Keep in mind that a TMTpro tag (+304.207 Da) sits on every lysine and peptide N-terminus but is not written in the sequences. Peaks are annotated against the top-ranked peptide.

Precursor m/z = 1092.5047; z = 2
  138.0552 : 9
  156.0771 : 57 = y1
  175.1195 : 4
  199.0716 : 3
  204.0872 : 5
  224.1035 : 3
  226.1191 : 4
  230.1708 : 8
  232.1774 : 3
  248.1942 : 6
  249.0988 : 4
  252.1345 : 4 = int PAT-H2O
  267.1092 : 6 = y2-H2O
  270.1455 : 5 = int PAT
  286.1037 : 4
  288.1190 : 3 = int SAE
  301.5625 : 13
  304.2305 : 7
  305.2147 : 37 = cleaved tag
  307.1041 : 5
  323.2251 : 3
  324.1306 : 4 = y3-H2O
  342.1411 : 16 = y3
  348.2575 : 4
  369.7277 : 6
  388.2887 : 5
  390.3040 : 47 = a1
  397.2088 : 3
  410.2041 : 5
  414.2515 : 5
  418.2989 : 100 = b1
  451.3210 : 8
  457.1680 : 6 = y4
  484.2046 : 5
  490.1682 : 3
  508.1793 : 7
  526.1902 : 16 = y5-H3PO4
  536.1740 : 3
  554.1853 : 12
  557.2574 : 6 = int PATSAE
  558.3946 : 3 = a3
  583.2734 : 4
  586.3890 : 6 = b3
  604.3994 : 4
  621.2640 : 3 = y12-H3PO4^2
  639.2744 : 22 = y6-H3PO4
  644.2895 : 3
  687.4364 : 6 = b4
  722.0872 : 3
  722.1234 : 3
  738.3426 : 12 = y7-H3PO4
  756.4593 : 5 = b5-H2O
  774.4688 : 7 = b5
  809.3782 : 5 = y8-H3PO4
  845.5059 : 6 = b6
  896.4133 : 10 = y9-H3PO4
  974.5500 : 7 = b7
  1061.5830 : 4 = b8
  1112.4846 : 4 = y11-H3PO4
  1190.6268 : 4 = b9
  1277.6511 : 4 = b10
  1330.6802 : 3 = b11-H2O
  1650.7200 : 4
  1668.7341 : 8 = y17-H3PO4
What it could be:
1) LPATSAESESAVIS[+79.9663]DGEH [99%]
Modifications: phosphorylation on S14
Elemental formula: C82[13C]7H144N21[15N]2O38P
Bond coverage: 12 of 17
Protein: Hydroxymethylglutaryl-coenzyme A synthase C-terminal domain-containing protein (Hmgcs1, Q3UJQ2)
Protein's organism: Mus musculus
Observed mass: 2182.995 Da

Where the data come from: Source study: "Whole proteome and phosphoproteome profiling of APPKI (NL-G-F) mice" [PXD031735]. Sample: Mus musculus. Sample details: material: brain. Proteins were subjected to digestion with trypsin. MS instrument: Q Exactive HF | fragmentation: HCD.